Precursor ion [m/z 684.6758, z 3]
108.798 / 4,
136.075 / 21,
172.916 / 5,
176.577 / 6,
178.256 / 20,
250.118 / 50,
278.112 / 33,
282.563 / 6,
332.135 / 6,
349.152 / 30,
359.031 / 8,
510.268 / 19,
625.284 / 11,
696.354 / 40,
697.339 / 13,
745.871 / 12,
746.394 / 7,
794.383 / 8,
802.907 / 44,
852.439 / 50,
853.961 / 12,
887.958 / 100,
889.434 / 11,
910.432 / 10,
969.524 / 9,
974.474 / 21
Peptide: NYAVNVPLRDGIDDATYR (90%)
Modifications: none | Chemical formula: C89H138N26O30 | Precursor mass error: -0.8 ppm | Intensity explained: 77% | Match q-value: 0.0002
Peaks accounted for: 510.268 [y4] | 625.284 [y5] | 910.432 [y8] | 696.354 [y12 2+] | 745.871 [y13 2+] | 802.907 [y14 2+] | 852.439 [y15 2+] | 887.958 [y16 2+] | 278.112 [b2] | 349.152 [b3] | 794.383 [y14-NH3 2+] | 250.118 [a2] | 136.075 [immonium Y]

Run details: The sample: organism: Saccharomyces cerevisiae. Proteins were proteolysed with trypsin. Peptide fragmentation: HCD.